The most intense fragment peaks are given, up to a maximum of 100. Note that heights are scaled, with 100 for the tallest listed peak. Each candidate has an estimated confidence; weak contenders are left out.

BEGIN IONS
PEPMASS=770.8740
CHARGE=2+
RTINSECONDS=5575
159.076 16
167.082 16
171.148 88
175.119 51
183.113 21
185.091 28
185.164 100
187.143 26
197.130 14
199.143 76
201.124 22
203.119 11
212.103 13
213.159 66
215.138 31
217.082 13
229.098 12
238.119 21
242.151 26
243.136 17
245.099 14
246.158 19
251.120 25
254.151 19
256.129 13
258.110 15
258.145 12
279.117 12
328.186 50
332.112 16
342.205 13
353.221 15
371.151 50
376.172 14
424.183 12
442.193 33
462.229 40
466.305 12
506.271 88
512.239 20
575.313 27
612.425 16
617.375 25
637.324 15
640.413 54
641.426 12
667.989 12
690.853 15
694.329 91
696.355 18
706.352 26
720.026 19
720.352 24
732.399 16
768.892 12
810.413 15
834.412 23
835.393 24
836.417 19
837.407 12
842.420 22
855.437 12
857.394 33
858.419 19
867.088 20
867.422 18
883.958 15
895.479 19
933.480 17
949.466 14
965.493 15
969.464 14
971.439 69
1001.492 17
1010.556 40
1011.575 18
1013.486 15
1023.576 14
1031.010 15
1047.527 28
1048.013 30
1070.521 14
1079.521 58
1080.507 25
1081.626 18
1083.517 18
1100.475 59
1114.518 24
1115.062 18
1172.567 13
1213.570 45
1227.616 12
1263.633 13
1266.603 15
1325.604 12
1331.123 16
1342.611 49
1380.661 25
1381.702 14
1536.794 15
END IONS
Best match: VVELENYGMPFSR
How sure: near certain
Other possibilities: n/a
PTMs: none
Elemental formula: C69H105N17O21S
Precursor mass error: -3.7 ppm
Matched intensity: 29%
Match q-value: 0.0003
Termini: one end was not made by the enzyme
Order not shown by the fragments: G8-M9, P10-S12
Peak annotations: a2 171.148, y1 175.119, b2 199.143, b3 328.186, internal VEL 342.205, y4 506.271, y6 694.329, y7 857.394, y8 971.439, y9 1100.475, b10-H2O 1114.518, y10 1213.570, y11 1342.611

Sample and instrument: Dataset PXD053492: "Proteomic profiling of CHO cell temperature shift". Taxonomy: Cricetulus griseus. Recorded for this sample: strain: CHO-K1 (monoclonal antibody producing); material: cells; medium: SFM-II; treatment: temperature shift to 31 °C. Enzyme used for proteolysis: trypsin. Peptides were fragmented with HCD and the spectra were recorded on Orbitrap Eclipse.